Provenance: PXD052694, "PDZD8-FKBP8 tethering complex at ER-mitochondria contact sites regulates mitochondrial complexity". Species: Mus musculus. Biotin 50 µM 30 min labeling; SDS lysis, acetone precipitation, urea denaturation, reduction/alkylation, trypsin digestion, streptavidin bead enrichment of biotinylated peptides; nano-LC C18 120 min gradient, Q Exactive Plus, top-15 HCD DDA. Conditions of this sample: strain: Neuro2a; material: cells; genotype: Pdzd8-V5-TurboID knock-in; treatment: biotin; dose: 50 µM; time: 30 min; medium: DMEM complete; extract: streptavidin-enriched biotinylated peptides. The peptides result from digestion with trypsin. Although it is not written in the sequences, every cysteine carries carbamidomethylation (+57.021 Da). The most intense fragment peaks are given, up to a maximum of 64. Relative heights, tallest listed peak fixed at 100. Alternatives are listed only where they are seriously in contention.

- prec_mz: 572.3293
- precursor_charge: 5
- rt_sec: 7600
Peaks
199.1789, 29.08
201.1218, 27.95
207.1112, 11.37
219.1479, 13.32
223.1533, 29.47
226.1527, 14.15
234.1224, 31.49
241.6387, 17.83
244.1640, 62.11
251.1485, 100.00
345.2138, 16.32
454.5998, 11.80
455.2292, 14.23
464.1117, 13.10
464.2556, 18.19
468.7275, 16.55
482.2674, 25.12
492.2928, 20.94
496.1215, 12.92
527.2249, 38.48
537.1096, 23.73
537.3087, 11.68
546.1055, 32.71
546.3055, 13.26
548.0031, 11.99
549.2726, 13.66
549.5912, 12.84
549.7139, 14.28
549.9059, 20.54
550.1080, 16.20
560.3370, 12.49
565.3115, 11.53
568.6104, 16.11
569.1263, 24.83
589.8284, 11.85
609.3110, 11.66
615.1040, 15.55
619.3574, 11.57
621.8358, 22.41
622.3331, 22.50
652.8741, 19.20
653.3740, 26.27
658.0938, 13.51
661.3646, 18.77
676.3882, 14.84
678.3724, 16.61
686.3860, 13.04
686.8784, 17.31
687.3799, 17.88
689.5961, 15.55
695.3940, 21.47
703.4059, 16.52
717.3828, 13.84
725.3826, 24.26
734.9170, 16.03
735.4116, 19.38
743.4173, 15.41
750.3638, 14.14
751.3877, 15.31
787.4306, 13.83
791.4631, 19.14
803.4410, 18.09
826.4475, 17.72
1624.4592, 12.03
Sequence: LHSFQHWLVKLIIKQM[Oxidation]MLIHTPK, 55%; LHSFQHWLVKLIIKQMM[Oxidation]LIHTPK, 40%
Measured neutral mass: 2856.610 Da
Fragment ions, assuming the first: a2 223.1533 | y2-H2O 226.1527 | b4-H2O++ 234.1224 | y4++ 241.6387 | y2 244.1640 | b2 251.1485 | y3 345.2138 | y4-H2O 464.2556 | b7++ 468.7275 | y4 482.2674 | y9-NH3++ 549.2726 | y10++ 621.8358 | y10++ iso1 622.3331 | y11++ 678.3724 | b11-H2O++ 686.3860 | b11-NH3++ 686.8784 | b11-NH3++ iso1 687.3799 | b11++ 695.3940 | y17+++ 703.4059 | b17+++ 717.3828 | y12++ 734.9170 | b12-NH3++ 743.4173 | b6 750.3638 | y13++ 791.4631